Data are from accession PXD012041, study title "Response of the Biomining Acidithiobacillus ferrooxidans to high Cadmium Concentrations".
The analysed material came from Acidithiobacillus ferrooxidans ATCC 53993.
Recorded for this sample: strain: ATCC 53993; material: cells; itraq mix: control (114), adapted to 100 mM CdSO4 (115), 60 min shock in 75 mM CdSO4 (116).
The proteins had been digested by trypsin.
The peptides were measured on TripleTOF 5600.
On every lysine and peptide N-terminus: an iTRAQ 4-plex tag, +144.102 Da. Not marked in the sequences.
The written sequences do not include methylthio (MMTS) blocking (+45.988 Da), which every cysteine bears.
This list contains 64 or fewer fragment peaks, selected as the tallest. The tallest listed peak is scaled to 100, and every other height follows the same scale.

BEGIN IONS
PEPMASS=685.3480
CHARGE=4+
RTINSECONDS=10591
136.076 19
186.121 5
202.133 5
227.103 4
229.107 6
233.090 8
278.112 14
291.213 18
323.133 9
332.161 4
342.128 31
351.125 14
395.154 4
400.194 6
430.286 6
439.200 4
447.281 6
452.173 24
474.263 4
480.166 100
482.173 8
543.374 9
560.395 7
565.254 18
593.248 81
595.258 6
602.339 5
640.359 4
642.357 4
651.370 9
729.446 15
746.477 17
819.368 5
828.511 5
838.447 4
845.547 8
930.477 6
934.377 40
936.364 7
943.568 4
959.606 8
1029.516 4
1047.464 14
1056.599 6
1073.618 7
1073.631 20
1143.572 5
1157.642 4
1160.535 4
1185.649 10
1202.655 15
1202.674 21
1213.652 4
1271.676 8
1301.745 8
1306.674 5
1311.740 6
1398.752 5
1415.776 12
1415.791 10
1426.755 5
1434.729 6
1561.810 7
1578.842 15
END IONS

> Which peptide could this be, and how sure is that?
1. GCEIPEDLLYNVENNVWLRK (almost certain)

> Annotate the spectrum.
- y1, 291.213
- y3, 560.395
- y4, 746.477
- y5, 845.547
- y6, 959.606
- y7, 1073.631
- y8, 1202.674
- y9, 1301.745
- y9++, 651.370
- y10, 1415.791
- y11, 1578.842
- y13+++, 602.339
- b1, 202.133
- b2, 351.125
- b3, 480.166
- b4, 593.248
- b7, 934.377
- b8, 1047.464
- b9, 1160.535
- y2-NH3, 430.286
- y3-NH3, 543.374
- y4-NH3, 729.446
- y5-NH3, 828.511
- y7-NH3, 1056.599
- y8-NH3, 1185.649
- y10-NH3, 1398.752
- y11-NH3, 1561.810
- a2, 323.133
- a3, 452.173
- a4, 565.254
- PE internal, 227.103
- YN internal, 278.112
- PED internal, 342.128
- NVW internal, 400.194
- imm(Y), 136.076

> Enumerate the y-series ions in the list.
y1, y3, y4, y5, y6, y7, y8, y9, y10, y11 and y13.

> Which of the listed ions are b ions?
b1, b2, b3, b4, b7, b8 and b9.

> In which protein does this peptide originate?
Glycine cleavage system H protein (gcvH, A0A2W1KMN8), residues 6 to 25.

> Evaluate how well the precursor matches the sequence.
That is an error of -6.7 ppm, since the calculated m/z is 685.3526.